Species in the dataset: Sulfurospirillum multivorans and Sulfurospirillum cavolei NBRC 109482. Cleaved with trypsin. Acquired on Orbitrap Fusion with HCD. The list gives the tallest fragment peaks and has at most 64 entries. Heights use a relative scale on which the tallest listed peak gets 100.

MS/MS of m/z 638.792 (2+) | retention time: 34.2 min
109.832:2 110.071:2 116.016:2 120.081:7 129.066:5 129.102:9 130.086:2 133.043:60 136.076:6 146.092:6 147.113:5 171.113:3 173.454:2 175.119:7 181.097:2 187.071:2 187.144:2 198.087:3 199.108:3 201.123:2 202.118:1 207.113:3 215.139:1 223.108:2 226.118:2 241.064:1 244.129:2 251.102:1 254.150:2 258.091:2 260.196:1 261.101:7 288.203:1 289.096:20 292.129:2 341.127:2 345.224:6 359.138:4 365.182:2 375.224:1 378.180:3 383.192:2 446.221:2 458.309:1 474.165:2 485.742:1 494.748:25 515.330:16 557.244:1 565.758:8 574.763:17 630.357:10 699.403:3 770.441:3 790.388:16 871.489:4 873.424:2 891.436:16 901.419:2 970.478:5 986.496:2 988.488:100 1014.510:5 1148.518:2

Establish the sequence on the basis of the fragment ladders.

A precursor at m/z 638.792 with charge 2+ means a neutral mass of 1275.569 Da.

From a start of water plus a proton (19.018), the y ions read from the C-terminal end:
y1 175.119: +156.101 = R
y2 288.203: +113.084 = L/I
y3 345.224: +57.021 = G
y4 458.309: +113.085 = L/I
y5 515.330: +57.021 = G
y6 630.357: +115.027 = D
y7 790.388: +160.031 = C(+57.02)
y8 891.436: +101.048 = T
y9 988.488: +97.052 = P
y10 1148.518: +160.030 = C(+57.02)
From the last y ion to the intact peptide (MH+): 128.06 = maybe Q, or A + G; order not shown

Series: b; read from: N-terminus; start: a proton (1.007):
b ion 129.066: +128.059 = maybe Q, or A + G; order not shown
b ion 289.096: +160.030 = C(+57.02)

The steps fix (128.059 Da)C(cam)PTC(cam)DGLGLR, where a mass stands for residues that they leave open. Mass does not tell L from I, so L stands for either.

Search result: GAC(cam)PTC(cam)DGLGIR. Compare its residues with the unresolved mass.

- GA: calculated 128.059, observed 128.059
The peptide's calculated mass is 1275.570 Da.

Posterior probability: 99%
Fragment annotation: 988.488 y9; 133.043 immonium C(cam); 494.748 y9++; 289.096 b3; 574.763 y10++; 891.436 y8; 515.330 y5; 790.388 y7; 630.357 y6; 565.758 y10-H2O++; 175.119 y1; 261.101 a3; 345.224 y3; 129.066 b2; 970.478 y9-H2O; 359.138 int(C(cam)PT); 171.113 int(GL); 199.108 int(PT); 1148.518 y10; 258.091 int(C(cam)P); 474.165 int(PTC(cam)D); 873.424 y8-H2O; 446.221 y8++; 181.097 int(PT-H2O); 341.127 int(C(cam)PT-H2O); 288.203 y2; 458.309 y4; 485.742 y9-H2O++